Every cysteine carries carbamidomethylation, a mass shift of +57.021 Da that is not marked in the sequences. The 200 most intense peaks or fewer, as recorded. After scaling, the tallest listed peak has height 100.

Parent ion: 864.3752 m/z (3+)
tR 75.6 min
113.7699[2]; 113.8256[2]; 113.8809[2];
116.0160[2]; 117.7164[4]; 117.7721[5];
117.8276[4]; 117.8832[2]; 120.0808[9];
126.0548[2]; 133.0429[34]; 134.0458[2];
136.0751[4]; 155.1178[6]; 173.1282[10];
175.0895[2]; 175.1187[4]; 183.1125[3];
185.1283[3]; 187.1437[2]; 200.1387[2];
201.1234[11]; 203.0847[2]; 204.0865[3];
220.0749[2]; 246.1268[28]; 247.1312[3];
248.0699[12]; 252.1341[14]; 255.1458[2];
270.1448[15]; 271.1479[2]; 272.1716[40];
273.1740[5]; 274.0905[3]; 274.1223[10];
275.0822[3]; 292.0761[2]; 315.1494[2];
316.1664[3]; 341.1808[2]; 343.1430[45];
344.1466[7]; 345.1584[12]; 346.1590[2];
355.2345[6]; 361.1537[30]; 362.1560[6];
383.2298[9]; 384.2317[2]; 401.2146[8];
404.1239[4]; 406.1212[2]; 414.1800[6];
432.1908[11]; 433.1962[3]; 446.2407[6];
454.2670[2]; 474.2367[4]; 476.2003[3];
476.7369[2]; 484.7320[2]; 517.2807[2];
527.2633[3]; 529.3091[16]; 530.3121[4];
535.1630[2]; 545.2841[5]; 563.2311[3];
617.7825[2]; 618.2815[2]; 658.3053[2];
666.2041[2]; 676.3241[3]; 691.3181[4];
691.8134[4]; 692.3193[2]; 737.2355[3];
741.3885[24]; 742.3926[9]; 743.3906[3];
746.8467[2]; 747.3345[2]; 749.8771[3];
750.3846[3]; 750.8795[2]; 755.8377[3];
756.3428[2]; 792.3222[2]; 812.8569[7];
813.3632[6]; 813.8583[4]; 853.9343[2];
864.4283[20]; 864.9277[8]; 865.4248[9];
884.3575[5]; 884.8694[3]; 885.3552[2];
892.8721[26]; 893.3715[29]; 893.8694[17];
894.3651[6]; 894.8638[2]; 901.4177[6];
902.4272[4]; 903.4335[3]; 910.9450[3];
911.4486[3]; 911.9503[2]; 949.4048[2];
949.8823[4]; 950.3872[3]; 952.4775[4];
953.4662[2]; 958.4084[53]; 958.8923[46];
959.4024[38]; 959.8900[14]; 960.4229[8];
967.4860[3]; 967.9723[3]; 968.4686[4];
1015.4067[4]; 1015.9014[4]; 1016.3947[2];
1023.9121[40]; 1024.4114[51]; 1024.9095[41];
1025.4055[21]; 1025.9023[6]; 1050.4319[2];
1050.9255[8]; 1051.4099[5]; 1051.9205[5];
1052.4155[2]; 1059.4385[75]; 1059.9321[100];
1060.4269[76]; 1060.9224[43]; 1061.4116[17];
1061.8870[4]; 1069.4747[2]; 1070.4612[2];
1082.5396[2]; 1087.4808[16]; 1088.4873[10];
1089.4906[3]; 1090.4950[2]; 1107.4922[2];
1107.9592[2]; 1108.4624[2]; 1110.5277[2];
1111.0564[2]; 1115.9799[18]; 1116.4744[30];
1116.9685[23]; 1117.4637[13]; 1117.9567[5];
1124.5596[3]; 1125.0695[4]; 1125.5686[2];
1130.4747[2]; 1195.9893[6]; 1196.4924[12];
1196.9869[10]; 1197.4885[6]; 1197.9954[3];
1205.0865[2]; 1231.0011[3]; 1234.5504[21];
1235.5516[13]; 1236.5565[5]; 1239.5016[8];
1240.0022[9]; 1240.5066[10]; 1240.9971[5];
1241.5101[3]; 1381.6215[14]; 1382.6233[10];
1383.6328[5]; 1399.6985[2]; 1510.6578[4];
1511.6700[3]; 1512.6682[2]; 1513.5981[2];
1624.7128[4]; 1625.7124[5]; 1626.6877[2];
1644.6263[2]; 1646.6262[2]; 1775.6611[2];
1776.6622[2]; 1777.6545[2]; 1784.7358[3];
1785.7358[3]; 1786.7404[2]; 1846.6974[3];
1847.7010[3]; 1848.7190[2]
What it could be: {"LSCIAMMCNEFFEGCPDKEPR": "90%"}
Mods: only the fixed ones
Formula: C108H167N29O35S5
Monoisotopic mass: 2590.0783 Da
Precursor mass error: +9.8 ppm
Backbone bonds with an ion: 18 of 20
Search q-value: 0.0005
Neutral mass: 2590.104 Da
Labelled peaks: {"120.0808": "immonium F", "133.0429": "immonium C(cam)", "134.0458": "immonium C(cam) M+1", "173.1282": "a2", "175.0895": "int(AM-CO)", "175.1187": "y1", "183.1125": "b2-H2O", "185.1283": "int(IA)", "201.1234": "b2", "203.0847": "int(AM)", "220.0749": "int(SC-CO)", "246.1268": "int(CI-CO)", "247.1312": "int(CI-CO) M+1", "248.0699": "int(SC)", "255.1458": "y2-NH3", "272.1716": "y2", "273.1740": "y2 M+1", "274.1223": "int(CI)", "275.0822": "int(CN)", "292.0761": "int(MC)", "316.1664": "int(IAM)", "341.1808": "int(PDK)", "343.1430": "b3-H2O", "344.1466": "b3-H2O M+1", "345.1584": "int(CIA)", "346.1590": "int(CIA) M+1", "361.1537": "b3", "362.1560": "b3 M+1", "401.2146": "y3", "404.1239": "int(CNE)", "406.1212": "int(MCN)", "432.1908": "int(SCIA)", "433.1962": "int(SCIA) M+1", "446.2407": "a4", "474.2367": "b4", "476.2003": "int(CIAM)", "527.2633": "b5-H2O", "529.3091": "y4", "530.3121": "y4 M+1", "535.1630": "int(MCNE)", "617.7825": "y10^2+", "618.2815": "y10^2+ M+1", "658.3053": "b6-H2O", "676.3241": "b6", "691.3181": "y11^2+", "691.8134": "y11^2+ M+1", "692.3193": "y11^2+ M+2", "741.3885": "y6", "742.3926": "y6 M+1", "743.3906": "y6 M+2", "755.8377": "y12^2+", "756.3428": "y12^2+ M+1", "812.8569": "y13^2+", "813.3632": "y13^2+ M+1", "813.8583": "y13^2+ M+2", "884.3575": "y14-NH3^2+", "892.8721": "y14^2+", "893.3715": "y14^2+ M+1", "893.8694": "y14^2+ M+2", "894.3651": "y14^2+ M+3", "901.4177": "y7", "902.4272": "y7 M+1", "903.4335": "y7 M+2", "949.8823": "y15-NH3^2+", "950.3872": "y15-NH3^2+ M+1", "1015.4067": "y16-NH3^2+", "1015.9014": "y16-NH3^2+ M+1", "1016.3947": "y16-NH3^2+ M+2", "1023.9121": "y16^2+", "1024.4114": "y16^2+ M+1", "1024.9095": "y16^2+ M+2", "1025.4055": "y16^2+ M+3", "1050.4319": "y17-H2O^2+", "1050.9255": "y17-NH3^2+", "1059.4385": "y17^2+", "1059.9321": "y17^2+ M+1", "1060.4269": "y17^2+ M+2", "1060.9224": "y17^2+ M+3", "1069.4747": "y9-H2O", "1070.4612": "y9-NH3", "1087.4808": "y9", "1088.4873": "y9 M+1", "1089.4906": "y9 M+2", "1090.4950": "y9 M+3", "1115.9799": "y18^2+", "1116.4744": "y18^2+ M+1", "1116.9685": "y18^2+ M+2", "1117.4637": "y18^2+ M+3", "1195.9893": "y19^2+", "1196.4924": "y19^2+ M+1", "1196.9869": "y19^2+ M+2", "1197.4885": "y19^2+ M+3", "1231.0011": "y20-NH3^2+", "1234.5504": "y10", "1235.5516": "y10 M+1", "1236.5565": "y10 M+2", "1239.5016": "y20^2+", "1240.0022": "y20^2+ M+1", "1240.5066": "y20^2+ M+2", "1381.6215": "y11", "1382.6233": "y11 M+1", "1383.6328": "y11 M+2", "1510.6578": "y12", "1511.6700": "y12 M+1", "1512.6682": "y12 M+2", "1624.7128": "y13", "1625.7124": "y13 M+1", "1784.7358": "y14", "1785.7358": "y14 M+1", "1786.7404": "y14 M+2"}

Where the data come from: This sample is of Rattus norvegicus origin. Recorded for this sample: material: decellularized polycaprolactone fiber reinforced biotube. The sample was digested using trypsin. Fragmentation: HCD; instrument: Orbitrap Fusion.